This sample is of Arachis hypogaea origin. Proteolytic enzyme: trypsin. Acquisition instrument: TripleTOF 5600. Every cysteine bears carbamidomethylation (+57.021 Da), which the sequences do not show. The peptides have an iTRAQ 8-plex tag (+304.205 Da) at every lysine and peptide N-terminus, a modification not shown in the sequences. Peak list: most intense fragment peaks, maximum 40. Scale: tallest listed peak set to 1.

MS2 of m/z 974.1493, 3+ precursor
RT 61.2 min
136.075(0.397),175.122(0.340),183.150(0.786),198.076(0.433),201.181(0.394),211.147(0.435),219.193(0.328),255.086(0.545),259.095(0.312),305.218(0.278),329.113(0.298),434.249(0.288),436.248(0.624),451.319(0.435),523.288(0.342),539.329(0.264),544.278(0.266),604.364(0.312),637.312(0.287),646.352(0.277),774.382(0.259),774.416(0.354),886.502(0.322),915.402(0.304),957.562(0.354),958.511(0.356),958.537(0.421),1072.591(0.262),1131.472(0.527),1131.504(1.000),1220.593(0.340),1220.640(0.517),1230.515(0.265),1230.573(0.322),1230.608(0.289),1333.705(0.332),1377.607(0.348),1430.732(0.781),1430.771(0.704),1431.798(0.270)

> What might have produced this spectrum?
{"MSNYDTDVFLPIFDAIQLETGAR": "99%"}

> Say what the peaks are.
b7 1131.50
internal-LP-CO 183.15
y13 1430.77
b1 436.25
y11 1220.64
internal-LP 211.15
y9 958.54
Imm-Y 136.08
y7 774.42
b9 1377.61
b2 523.29
y1 175.12
y12 1333.71
b8 1230.57
y16-H2O^2 886.50
b5 915.40
cleaved tag 305.22
y6 646.35
y13 iso1 1431.80
internal-PIFDA 544.28

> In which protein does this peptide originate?
Alanine--tRNA ligase (Ahy_B03g067845, A0A445A7V3), residues 312 to 334 (not unique: other genes encoding it, 1).

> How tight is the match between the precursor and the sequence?
Theory gives m/z 974.1616; the error is then -12.7 ppm.

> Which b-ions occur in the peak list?
b1, b2, b5, b7, b8 and b9.